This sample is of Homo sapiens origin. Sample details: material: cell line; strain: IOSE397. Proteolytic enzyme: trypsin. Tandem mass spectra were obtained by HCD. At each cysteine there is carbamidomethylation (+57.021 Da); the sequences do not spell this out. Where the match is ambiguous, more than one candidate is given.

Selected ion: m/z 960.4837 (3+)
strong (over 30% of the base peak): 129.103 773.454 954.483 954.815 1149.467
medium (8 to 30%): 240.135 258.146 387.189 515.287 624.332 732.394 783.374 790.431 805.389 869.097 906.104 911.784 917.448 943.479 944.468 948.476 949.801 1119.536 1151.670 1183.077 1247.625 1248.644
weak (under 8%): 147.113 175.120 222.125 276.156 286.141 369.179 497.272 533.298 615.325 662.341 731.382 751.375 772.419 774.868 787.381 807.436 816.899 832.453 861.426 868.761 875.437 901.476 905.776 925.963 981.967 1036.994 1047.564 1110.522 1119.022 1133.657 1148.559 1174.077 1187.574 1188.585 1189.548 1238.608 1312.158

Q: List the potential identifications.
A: EKEKKEEEKMEVDEAEKKEEKEK (almost certain)

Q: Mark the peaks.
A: {"y1-H2O+": 129.103, "y1+": 147.113, "b2-H2O+": 240.135, "b2+": 258.146, "y2+": 276.156, "b3-H2O+": 369.179, "b3+": 387.189, "b4-H2O+": 497.272, "b4+": 515.287, "y4+": 533.298, "y10-H2O++": 615.325, "y10++": 624.332, "y5+": 662.341, "y12++": 731.382, "b6+": 772.419, "y13-NH3++": 787.381, "y6+": 790.431, "b13++": 816.899, "y14++": 861.426, "b7+": 901.476, "parent-H2O+++": 954.483, "parent-NH3+++": 954.815, "b17-NH3++": 1036.994, "y8+": 1047.564, "y18-NH3++": 1110.522, "y18++": 1119.022, "b19++": 1174.077, "y19++": 1183.077, "b20++": 1238.608}

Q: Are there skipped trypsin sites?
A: Missed cleavage count: 7; located after K2, K4, K5, K9, K17, K18 and K21.

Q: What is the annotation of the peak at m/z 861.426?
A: Peak at m/z 861.426, assigned y14++: the last 14 residues (MEVDEAEKKEEKEK), charge 2+.